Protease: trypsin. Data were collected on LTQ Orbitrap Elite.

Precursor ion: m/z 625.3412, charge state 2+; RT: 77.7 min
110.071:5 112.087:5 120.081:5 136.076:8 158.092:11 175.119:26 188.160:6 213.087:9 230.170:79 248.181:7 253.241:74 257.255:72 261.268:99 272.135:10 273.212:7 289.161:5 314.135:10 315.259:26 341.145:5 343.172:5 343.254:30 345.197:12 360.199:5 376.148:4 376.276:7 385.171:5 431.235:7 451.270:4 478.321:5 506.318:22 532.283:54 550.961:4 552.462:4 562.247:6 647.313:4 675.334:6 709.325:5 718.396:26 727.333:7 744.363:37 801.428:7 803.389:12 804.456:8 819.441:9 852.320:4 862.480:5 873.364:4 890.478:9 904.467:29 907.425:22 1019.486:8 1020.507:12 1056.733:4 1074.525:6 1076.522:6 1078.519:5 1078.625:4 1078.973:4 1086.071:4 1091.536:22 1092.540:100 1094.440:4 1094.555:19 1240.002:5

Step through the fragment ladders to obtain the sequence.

With a charge of 2+, the precursor at m/z 625.3412 amounts to 1248.668 Da as a neutral molecule.

The y-ion series, read from the C-terminus, with a start of 19.018 (water plus a proton):
y1 175.119: +156.101 = R
y(n) 289.161: +114.042 = possibly N, or G + G
y(n) 360.199: +71.038 = A
y(n) 431.235: +71.036 = A
y(n) 532.283: +101.048 = T
y(n) 647.313: +115.030 = D
y(n) 744.363: +97.050 = P
y(n) 907.425: +163.062 = Y
Subtracting the last y ion from MH+: 342.25 = L/I with the terminal +229.16

b series from the N-terminal end, starting value H+ (1.007):
b1 343.254: +342.247 = L/I with the terminal +229.16
b2 506.318: +163.064 = Y
b4 718.396: +212.078 = a gap that could be D + P
b5 819.441: +101.045 = T
b6 890.478: +71.037 = A

These steps get as far as (tmt)-LYPDTAA(114.042 Da)R, leaving the gaps open. L = Leu or Ile.

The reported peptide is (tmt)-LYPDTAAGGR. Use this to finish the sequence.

GG accounts for the 114.042 gap (calc. 114.043).
The whole peptide comes to 1248.667 Da, against 1248.668 measured.

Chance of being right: 99%
Fragment matches:
175.119  y1 +R
289.161  y3 +GG
360.199  y4 +A
431.235  y5 +A
532.283  y6 +T
647.313  y7 +D
744.363  y8 +P
907.425  y9 +Y
343.254  b1 +(tmt)-L
506.318  b2 +Y
718.396  b4 +PD
819.441  b5 +T
890.478  b6 +A
158.092  y1-17
272.135  y3-17
343.172  y4-17
727.333  y8-17
801.428  b5-18
315.259  a1
478.321  a2
862.480  a6
314.135  int PDT
376.148  int YPD
385.171  int PDTA
112.087  imm R-17
136.076  imm Y
230.170  intact tag